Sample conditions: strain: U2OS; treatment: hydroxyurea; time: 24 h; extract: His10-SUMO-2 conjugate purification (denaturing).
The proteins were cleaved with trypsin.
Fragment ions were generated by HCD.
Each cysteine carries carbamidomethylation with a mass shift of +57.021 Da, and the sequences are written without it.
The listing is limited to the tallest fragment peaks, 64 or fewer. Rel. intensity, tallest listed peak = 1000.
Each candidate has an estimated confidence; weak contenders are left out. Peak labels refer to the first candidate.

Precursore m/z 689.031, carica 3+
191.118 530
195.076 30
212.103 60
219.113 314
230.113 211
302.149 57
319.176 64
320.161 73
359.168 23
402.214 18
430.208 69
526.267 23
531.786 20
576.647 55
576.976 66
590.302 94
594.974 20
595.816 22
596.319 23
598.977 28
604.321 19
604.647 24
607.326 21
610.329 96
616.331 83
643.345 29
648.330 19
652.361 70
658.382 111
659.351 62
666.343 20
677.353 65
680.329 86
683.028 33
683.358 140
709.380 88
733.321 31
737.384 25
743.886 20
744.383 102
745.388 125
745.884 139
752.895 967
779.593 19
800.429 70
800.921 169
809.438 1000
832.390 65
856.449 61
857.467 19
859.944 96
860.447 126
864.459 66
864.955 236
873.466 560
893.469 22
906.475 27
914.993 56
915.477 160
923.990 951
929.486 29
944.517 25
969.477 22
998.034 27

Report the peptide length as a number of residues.
17 residues in total.

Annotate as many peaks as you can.
- 191.118: a2
- 212.103: internal-TQ-H2O
- 219.113: b2
- 230.113: internal-TQ
- 302.149: b3-H2O
- 320.161: b3
- 430.208: b4-H2O
- 531.786: y8(2+)
- 595.816: y9(2+)
- 596.319: y9(2+) M+1
- 616.331: y15(3+)
- 648.330: b6
- 652.361: y10(2+)
- 683.028: precursor-H2O(3+)
- 683.358: precursor-NH3(3+)
- 709.380: y11(2+)
- 743.886: y12-H2O(2+)
- 744.383: y12-NH3(2+)
- 752.895: y12(2+)
- 800.429: y13-H2O(2+)
- 800.921: y13-NH3(2+)
- 809.438: y13(2+)
- 864.459: y14-H2O(2+)
- 864.955: y14-NH3(2+)
- 873.466: y14(2+)
- 914.993: y15-H2O(2+)
- 915.477: y15-NH3(2+)
- 923.990: y15(2+)

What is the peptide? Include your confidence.
#1 AFTQLSNLQSHRRQHNK, probability 99%